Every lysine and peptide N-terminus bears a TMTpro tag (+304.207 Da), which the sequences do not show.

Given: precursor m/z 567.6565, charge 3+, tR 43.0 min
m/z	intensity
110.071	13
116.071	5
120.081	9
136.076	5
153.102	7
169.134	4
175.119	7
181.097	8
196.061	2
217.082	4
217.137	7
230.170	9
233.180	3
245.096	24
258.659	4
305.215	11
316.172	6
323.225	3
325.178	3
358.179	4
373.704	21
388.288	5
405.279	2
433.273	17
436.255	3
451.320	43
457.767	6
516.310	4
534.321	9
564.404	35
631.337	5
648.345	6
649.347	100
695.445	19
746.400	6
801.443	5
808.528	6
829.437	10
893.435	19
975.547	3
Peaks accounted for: y1 at 451.320, y2 at 564.404, y3 at 695.445, y4 at 808.528, b1 at 433.273, b2 at 534.321, b3 at 649.347, b4 at 746.400, b5 at 893.435, b2-18 at 516.310, b3-18 at 631.337, b5-64 at 829.437, a1 at 405.279, int TD at 217.082, int PM(+15.99) at 245.096, int PM(+15.99)I at 358.179, intact tag at 305.215
Suggested sequence: QTDPM(+15.99)IMLK - 0.99
Modifications: oxidation on M5
Cleavages seen: 8 of 8
From protein: WD40 repeat-containing protein SMU1 (SMU1, Q2TAY7)
Observed mass: 1699.948 Da

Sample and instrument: Origin (species): Homo sapiens. Experimental condition: strain: LNCaP; material: nuclear lysate. Proteolysis: trypsin. Measured on Orbitrap Exploris 480 (HCD).